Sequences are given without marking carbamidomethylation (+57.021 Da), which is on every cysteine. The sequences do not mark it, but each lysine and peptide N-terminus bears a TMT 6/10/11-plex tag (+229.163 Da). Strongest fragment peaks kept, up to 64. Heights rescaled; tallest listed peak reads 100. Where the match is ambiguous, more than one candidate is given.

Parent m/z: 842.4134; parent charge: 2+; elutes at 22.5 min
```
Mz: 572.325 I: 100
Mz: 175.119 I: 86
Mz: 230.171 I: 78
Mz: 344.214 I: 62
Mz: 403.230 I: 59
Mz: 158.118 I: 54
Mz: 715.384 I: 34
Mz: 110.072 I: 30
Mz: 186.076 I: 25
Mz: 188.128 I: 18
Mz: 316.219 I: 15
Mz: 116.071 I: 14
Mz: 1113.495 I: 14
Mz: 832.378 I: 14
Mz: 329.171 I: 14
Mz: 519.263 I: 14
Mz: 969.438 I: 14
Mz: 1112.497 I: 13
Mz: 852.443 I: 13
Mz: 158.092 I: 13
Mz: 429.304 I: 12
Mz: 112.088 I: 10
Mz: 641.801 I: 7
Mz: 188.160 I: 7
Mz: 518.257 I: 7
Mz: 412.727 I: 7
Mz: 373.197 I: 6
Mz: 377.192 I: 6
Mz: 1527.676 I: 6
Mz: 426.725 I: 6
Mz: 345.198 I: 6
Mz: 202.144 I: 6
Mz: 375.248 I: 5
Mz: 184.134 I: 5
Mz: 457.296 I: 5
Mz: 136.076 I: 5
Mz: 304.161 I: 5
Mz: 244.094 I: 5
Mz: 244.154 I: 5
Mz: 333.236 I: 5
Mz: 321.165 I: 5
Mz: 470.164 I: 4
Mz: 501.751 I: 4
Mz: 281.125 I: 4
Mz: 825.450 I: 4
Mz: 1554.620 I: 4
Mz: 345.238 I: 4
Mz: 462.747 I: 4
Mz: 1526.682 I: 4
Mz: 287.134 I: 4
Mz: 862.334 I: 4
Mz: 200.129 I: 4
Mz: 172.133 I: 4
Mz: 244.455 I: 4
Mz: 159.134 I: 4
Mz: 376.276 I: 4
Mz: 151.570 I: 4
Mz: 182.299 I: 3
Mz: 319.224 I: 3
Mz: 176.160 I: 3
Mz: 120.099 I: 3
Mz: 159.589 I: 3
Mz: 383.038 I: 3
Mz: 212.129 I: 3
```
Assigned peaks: {"175.119": "y1", "304.161": "y2", "403.230": "y3", "518.257": "y4", "832.378": "y7", "969.438": "y8", "1112.497": "y9", "344.214": "b1", "457.296": "b2", "572.325": "b3", "715.384": "b4", "852.443": "b5", "519.263": "b7^2", "158.092": "y1-NH3", "287.134": "y2-NH3", "316.219": "a1", "429.304": "a2", "244.094": "internal-NE", "281.125": "internal-E[Methyl]H", "110.072": "Imm-H", "112.088": "Imm-R-NH3", "230.171": "intact tag", "1113.495": "y9 iso1"}
Top candidate: NIDE[Methyl]HANEDVER
Assignment confidence: 90%
Lower-ranked matches: none
Formula: C66[13C]4H111N20[15N]O27 | Explained intensity: 68% | Bonds covered: 10 of 11 | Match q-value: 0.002 | Precursor neutral mass: 1682.812 Da

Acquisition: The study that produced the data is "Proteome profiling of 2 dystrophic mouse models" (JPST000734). The sample under study is from Mus musculus. Experimental condition: strain: C57BL/6 background; material: tibialis anterior muscle; health: mixed: healthy and Duchenne muscular dystrophy models; time: 80 weeks of age; multiplexed genotypes: wild type, mdx, mdx52 (3 mice each); fraction: IEF fraction 35. Digestion protease: trypsin. Recorded with HCD fragmentation (instrument: Q Exactive).